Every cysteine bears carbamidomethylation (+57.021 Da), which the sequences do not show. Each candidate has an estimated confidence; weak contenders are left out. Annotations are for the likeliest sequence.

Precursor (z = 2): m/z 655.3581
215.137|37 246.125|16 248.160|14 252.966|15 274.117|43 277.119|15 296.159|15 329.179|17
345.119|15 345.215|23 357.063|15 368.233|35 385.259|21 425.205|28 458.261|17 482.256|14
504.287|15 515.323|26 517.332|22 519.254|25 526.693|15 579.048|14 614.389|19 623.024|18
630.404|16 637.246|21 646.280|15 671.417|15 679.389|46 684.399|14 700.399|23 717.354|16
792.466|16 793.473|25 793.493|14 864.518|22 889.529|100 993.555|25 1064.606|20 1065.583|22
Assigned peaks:
385.259,y3 +PLR
679.389,y5 +FF
792.466,y6 +I
889.529,y7 +P
274.117,b2 +SW
368.233,y3-NH3
246.125,a2
Best hit: SWFPIFFPLR, 0.99
Modified residues: none | Calculated mass: 1308.7019 Da | Mass error: -0.2 ppm | Intensity explained: 31% | Bonds covered: 5 of 9 | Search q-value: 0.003 | Measured neutral mass: 1308.702 Da | Cleavage: one end was not made by the enzyme | Order taken from the database: S1-W2, P8-R10

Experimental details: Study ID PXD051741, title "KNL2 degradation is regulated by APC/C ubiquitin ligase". The sample under study is from Arabidopsis thaliana. The sample: extract: IgG bead affinity purification, in-gel tryptic digest. Digested with trypsin. Tandem mass spectra were obtained on maXis.